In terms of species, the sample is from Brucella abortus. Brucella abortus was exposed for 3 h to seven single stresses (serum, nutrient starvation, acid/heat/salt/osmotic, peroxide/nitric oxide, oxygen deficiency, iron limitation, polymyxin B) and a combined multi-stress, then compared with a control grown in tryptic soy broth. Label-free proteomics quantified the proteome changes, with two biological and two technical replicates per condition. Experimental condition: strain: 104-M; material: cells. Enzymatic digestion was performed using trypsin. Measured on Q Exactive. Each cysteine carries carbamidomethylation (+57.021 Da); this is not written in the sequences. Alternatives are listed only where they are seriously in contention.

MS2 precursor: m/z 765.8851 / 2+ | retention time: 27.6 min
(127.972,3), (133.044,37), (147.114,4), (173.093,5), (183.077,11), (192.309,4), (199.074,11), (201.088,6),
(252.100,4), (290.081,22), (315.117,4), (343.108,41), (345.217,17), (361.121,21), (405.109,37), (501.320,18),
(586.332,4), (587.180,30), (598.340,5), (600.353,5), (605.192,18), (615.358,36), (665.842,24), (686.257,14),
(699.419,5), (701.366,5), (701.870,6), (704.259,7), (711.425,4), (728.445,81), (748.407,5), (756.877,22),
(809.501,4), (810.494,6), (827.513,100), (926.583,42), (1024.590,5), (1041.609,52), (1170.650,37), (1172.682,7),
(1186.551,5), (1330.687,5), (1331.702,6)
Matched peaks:
133.04  C(cam) immonium
147.11  y1
173.09  a2
183.08  b2-H2O
201.09  b2
290.08  int CE
343.11  b3-H2O
345.22  y3
361.12  b3
405.11  int CED
501.32  y4
587.18  b5-H2O
598.34  y5-NH3
605.19  b5
615.36  y5
665.84  y11++
686.26  b6-H2O
701.37  y12++
701.87  y12++ 13C
704.26  b6
711.43  y6-NH3
728.45  y6
756.88  prec-H2O++
809.50  y7-H2O
810.49  y7-NH3
827.51  y7
926.58  y8
1024.59  y9-NH3
1041.61  y9
1170.65  y10
1186.55  b10
1330.69  y11
Sequence: EACEDVVLNRPTK
Probability: 0.99
Intensity explained: 93%; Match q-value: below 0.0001; Source protein: Methionine synthase (metH, Q57FI9); Species: Brucella abortus